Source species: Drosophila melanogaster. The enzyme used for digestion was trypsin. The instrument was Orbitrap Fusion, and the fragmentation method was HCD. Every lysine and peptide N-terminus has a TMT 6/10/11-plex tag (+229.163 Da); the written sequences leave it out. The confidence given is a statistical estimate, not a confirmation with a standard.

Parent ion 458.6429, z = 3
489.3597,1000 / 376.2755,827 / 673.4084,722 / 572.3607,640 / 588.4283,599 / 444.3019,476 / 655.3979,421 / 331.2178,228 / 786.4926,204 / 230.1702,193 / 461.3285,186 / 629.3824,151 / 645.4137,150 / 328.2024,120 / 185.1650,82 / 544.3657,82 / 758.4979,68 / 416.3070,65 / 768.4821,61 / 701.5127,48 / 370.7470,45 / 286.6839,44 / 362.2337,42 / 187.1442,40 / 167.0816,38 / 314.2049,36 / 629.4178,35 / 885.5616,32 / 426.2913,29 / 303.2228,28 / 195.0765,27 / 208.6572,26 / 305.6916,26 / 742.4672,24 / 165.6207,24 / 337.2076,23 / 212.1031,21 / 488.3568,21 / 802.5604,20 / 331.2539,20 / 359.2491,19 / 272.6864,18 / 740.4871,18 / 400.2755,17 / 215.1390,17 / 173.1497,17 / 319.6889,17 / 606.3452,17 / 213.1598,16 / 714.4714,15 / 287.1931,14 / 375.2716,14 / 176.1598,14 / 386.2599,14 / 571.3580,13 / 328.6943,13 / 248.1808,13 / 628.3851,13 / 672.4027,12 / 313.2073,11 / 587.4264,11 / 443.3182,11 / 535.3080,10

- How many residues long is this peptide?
  It has 8 residues.

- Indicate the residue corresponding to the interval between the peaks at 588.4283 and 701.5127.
  The gap amounts to 113.0844; the matching residue is leucine or isoleucine (L/I) at residue mass 113.0841.

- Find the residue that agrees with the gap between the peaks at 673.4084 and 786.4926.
  They sit 113.0842 apart, and that matches leucine or isoleucine (L/I) (residue mass 113.0841).

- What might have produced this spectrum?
  TLQTLVIK
Conf.: confident, 99%
Competing matches: none found

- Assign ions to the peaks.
  - y(2), 489.3597
- y(1), 376.2755
- b(4), 673.4084
- b(3), 572.3607
- y(3), 588.4283
- b(2), 444.3019
- b(4)-H2O, 655.3979
- b(1), 331.2178
- b(5), 786.4926
- tag ion, 230.1702
- a(4), 645.4137
- internal LV-CO, 185.1650
- a(3), 544.3657
- a(5), 758.4979
- a(2), 416.3070
- b(5)-H2O, 768.4821
- y(4), 701.5127
- internal TL-CO, 187.1442
- internal TLV, 314.2049
- b(6), 885.5616
- b(2)-H2O, 426.2913
- a(1), 303.2228
- y(5), 802.5604
- y(1)-NH3, 359.2491
- internal TL, 215.1390
- internal LV, 213.1598

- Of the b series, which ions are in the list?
  b1, b2, b3, b4, b5 and b6.

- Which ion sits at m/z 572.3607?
  Peak m/z 572.3607 -> b(3): the first 3 residues (TLQ), charge 1+.

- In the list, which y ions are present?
  y1, y2, y3, y4 and y5.